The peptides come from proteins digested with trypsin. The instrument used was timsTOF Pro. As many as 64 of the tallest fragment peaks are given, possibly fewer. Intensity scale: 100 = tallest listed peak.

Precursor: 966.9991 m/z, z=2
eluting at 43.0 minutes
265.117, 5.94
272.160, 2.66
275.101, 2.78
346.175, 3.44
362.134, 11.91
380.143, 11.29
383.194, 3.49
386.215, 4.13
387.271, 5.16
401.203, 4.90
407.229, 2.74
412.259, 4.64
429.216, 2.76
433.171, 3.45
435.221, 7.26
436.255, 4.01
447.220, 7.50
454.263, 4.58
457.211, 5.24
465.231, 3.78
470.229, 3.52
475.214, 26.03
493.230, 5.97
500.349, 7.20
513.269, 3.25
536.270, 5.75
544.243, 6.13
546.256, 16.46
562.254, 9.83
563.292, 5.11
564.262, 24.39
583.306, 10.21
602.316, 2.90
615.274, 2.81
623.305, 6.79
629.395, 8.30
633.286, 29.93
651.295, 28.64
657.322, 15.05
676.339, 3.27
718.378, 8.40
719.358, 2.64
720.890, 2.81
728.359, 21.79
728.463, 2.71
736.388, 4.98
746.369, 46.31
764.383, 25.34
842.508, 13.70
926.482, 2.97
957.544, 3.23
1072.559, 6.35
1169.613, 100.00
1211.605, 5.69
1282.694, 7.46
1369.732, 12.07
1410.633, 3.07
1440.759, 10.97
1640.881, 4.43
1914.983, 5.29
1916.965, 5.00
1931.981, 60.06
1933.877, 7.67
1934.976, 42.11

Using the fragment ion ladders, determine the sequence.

The precursor ion (m/z 966.9991, charge 2+) has a neutral mass of 1931.984 Da.

The y-ion series, read from the C-terminus, with a start of 19.018 (water plus a proton):
y 387.271: +368.253 = residues not identified by this step
y 500.349: +113.078 = L/I
y 629.395: +129.046 = E
y 728.463: +99.068 = V
y 842.508: +114.045 = perhaps N, or G + G
y 957.544: +115.036 = D
y 1072.559: +115.015 = D
y 1169.613: +97.054 = P
y 1282.694: +113.081 = L/I
y 1369.732: +87.038 = S
y 1440.759: +71.027 = A
y 1640.881: +200.122 = a gap that may be L/I + S, or T + V (this step gives no order)
The whole peptide (MH+) lies 292.11 above the last y ion, matching a gap that may be E + Y (this step gives no order)

Stepping through the b ions from the N-terminus, beginning from a proton (1.007):
b 380.143: +379.136 = residues not identified by this step
b 493.230: +113.087 = L/I
b 564.262: +71.032 = A
b 651.295: +87.033 = S
b 764.383: +113.088 = L/I

From b 380.143, y 1640.881 and the neutral mass: 87.03 = S

Result: <292.11>SLASLPDD<114.045>VEL<368.253>, incomplete where a mass is shown. L stands for leucine or isoleucine, which have the same mass.

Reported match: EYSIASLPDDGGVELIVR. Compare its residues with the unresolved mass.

292.11: EY, 292.106 by calculation
114.045: GG, 114.043 by calculation
368.253: IVR, 368.254 by calculation
The peptide's calculated mass is 1931.984 Da.

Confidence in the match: 0.99
Fragment assignments: 1169.613 = y11; 746.369 = b7-H2O; 633.286 = b6-H2O; 651.295 = b6; 475.214 = b4-H2O; 764.383 = b7; 564.262 = b5; 546.256 = b5-H2O; 842.508 = y8; 1369.732 = y13; 362.134 = b3-H2O; 380.143 = b3; 1440.759 = y14; 629.395 = y5; 1282.694 = y12; 435.221 = internal YSIA; 500.349 = y4; 623.305 = a6; 1072.559 = y10; 493.230 = b4; 265.117 = a2; 536.270 = a5; 387.271 = y3; 736.388 = a7; 1640.881 = y16; 465.231 = a4; 957.544 = y9; 720.890 = y14^2; 275.101 = b2-H2O; 728.463 = y6; 272.160 = internal SIA